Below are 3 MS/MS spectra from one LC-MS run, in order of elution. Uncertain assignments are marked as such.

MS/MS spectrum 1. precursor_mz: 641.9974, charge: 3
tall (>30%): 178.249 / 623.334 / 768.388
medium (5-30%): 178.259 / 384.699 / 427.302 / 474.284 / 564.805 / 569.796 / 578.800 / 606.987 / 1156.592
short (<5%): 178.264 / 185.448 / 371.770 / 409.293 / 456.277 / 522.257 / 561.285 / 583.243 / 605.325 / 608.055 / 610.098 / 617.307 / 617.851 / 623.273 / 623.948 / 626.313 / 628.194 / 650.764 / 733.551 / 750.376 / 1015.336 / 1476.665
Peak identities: none
Assignment: no reliable match

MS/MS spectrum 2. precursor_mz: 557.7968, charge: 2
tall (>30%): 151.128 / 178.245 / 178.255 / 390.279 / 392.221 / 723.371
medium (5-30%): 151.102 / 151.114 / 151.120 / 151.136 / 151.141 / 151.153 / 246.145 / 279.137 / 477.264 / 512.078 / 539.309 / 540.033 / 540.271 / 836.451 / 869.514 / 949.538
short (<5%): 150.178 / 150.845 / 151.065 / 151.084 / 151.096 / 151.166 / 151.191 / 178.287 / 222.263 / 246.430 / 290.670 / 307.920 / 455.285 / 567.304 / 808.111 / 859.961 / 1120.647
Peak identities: none
Assignment: not identified

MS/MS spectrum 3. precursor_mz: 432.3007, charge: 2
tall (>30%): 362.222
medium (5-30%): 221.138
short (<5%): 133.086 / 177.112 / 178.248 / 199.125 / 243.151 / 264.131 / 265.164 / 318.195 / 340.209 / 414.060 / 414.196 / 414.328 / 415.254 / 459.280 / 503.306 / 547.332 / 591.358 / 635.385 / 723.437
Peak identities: none
Assignment: unassigned

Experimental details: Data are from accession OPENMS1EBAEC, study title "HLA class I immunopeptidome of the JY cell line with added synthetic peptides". Species: Homo sapiens. No digest: the peptides were measured without adding a protease. Note that fragmentation was by CID.